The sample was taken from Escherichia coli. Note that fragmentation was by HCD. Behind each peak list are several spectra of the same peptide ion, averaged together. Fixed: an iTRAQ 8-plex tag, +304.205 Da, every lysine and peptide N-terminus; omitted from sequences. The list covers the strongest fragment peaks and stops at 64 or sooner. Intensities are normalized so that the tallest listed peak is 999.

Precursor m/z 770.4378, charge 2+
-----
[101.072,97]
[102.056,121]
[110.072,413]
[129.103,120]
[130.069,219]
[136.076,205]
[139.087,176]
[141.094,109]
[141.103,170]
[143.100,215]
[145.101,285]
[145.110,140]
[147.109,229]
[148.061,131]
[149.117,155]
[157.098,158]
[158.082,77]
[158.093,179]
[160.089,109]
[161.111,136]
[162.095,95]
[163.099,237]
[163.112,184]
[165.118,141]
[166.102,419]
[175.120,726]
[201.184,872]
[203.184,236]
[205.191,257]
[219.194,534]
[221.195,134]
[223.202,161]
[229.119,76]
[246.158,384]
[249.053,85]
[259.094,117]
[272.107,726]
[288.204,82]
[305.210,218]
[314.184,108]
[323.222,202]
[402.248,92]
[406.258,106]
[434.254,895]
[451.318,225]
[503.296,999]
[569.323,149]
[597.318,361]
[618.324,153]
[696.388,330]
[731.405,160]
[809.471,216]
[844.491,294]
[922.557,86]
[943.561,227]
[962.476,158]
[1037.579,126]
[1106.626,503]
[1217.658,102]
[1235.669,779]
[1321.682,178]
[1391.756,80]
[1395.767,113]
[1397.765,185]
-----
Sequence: EYVLIDTAGVR
Chance of being right: 99%
Could also be: -
PTMs: only the fixed ones
Molecular formula: C62[13C]7H114N17[15N]O21
Theoretical neutral mass: 1538.8611 Da
Organism: Escherichia coli
Fragment annotation: 102.056 [E immonium]; 136.076 [Y immonium]; 158.093 [y1-NH3]; 175.120 [y1]; 305.210 [whole tag]; 314.184 [y3-NH3]; 402.248 [y4]; 406.258 [a1]; 434.254 [b1]; 503.296 [y5]; 569.323 [a2]; 597.318 [b2]; 618.324 [y6]; 696.388 [b3]; 731.405 [y7]; 809.471 [b4]; 844.491 [y8]; 922.557 [b5]; 943.561 [y9]; 1037.579 [b6]; 1106.626 [y10]